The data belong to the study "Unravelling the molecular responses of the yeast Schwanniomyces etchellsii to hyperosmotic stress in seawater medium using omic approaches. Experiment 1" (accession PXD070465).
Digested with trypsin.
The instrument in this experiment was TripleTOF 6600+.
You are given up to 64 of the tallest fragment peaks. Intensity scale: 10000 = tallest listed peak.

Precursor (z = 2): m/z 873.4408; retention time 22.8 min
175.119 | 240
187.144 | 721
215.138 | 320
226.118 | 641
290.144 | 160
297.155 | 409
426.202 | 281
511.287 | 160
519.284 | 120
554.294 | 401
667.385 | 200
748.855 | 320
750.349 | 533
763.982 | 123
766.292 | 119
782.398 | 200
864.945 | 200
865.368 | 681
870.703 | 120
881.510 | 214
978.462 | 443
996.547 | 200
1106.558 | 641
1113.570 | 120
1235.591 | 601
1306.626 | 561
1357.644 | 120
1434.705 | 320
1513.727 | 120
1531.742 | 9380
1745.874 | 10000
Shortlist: {"TIPQAEKLDSMLEDR": "very strong"}
Modifications: none | Chemical formula: C73H124N20O27S | Explained intensity: 93% | Precursor neutral mass: 1744.867 Da
Peak annotations: {"y1": 175.119, "a2": 187.144, "b2": 215.138, "internal-PQ": 226.118, "y2": 290.144, "internal-PQA": 297.155, "b5": 511.287, "internal-PQAEK": 554.294, "y6": 750.349, "y7": 865.368, "b8": 881.510, "y8": 978.462, "b9": 996.547, "y9": 1106.558, "y10": 1235.591, "y11": 1306.626, "y12": 1434.705, "y13-H2O": 1513.727, "y13": 1531.742, "precursor": 1745.874}